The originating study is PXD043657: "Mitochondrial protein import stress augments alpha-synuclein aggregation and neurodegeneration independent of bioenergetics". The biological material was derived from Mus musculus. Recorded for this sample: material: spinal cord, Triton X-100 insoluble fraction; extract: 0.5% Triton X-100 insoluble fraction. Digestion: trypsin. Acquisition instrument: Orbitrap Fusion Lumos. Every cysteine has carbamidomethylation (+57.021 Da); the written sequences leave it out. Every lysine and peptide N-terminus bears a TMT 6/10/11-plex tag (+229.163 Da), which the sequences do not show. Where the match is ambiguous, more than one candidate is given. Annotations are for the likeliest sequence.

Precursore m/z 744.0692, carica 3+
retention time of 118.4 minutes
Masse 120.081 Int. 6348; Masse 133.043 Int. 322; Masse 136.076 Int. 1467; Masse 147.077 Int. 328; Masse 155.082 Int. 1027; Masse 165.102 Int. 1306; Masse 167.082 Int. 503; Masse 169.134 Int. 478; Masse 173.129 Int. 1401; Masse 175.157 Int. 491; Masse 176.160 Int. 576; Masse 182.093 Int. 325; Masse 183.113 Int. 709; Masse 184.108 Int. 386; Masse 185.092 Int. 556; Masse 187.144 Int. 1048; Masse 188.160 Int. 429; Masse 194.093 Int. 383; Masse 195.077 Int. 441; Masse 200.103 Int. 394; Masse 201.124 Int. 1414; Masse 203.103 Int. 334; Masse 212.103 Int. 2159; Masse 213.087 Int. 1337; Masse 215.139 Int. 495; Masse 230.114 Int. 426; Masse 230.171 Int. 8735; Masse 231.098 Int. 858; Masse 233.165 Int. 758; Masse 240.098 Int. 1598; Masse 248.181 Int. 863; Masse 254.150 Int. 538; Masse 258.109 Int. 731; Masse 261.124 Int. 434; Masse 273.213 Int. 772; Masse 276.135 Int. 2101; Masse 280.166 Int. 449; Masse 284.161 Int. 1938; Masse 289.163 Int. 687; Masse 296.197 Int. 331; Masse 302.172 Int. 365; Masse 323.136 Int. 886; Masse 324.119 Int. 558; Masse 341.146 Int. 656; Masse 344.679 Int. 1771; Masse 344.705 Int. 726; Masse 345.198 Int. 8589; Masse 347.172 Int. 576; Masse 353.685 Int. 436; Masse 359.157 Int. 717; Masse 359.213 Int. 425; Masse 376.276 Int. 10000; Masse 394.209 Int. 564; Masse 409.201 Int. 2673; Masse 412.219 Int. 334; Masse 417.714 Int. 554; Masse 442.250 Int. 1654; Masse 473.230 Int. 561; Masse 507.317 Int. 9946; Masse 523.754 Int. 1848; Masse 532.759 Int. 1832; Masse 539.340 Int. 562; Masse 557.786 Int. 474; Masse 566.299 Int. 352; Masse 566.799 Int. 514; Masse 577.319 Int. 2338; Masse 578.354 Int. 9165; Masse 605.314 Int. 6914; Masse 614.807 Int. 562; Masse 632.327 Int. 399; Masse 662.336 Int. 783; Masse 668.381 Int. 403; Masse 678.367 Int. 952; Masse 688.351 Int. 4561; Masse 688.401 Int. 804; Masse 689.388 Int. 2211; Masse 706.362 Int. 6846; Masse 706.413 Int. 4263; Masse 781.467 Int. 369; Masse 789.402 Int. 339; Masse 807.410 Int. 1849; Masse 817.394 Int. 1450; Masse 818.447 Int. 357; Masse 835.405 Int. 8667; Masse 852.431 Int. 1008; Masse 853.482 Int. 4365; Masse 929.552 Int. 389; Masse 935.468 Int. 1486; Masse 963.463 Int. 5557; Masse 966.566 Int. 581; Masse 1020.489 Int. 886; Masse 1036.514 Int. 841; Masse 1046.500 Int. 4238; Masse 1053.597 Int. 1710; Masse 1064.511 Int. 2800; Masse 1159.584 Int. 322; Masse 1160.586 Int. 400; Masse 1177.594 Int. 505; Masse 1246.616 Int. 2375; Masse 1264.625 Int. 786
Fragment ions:
376.276: y(1) +K
507.317: y(2) +M
578.354: y(3) +A
706.413: y(4) +Q
853.482: y(5) +F
966.566: y(6) +L
1053.597: y(7) +S
345.198: b(1) +D
442.250: b(2) +P
605.314: b(3) +Y
706.362: b(4) +T
835.405: b(5) +E
963.463: b(6) +Q
1064.511: b(7) +T
1177.594: b(8) +I
1264.625: b(9) +S
688.401: y(4)-H2O
689.388: y(4)-NH3
688.351: b(4)-H2O
817.394: b(5)-H2O
1046.500: b(7)-H2O
1159.584: b(8)-H2O
1246.616: b(9)-H2O
577.319: a(3)
678.367: a(4)
807.410: a(5)
935.468: a(6)
1036.514: a(7)
173.129: int. IS-CO
183.113: int. IS-H2O
187.144: int. TI-CO
200.103: int. QA
201.124: int. IS
203.103: int. TE-CO
212.103: int. QT-H2O
213.087: int. TE-H2O
215.139: int. TI
230.114: int. QT
231.098: int. TE
240.098: int. EQ-H2O
258.109: int. EQ
261.124: int. PY
276.135: int. FQ
284.161: int. TIS-H2O
302.172: int. TIS
341.146: int. TEQ-H2O
347.172: int. FQA
359.157: int. TEQ
120.081: imm. F
136.076: imm. Y
230.171: cleaved tag
1160.586: b(8)-H2O M+1
First choice: DPYTEQTISLFQAMK
Posterior probability: 0.99
Modified residues: only the fixed ones | Precursor mass error: +4.5 ppm | Bond coverage: 14 of 14 | Protein: Plectin (Plec, Q9QXS1) | Taxon: Mus musculus | Observed mass: 2229.186 Da | Order taken from the database: none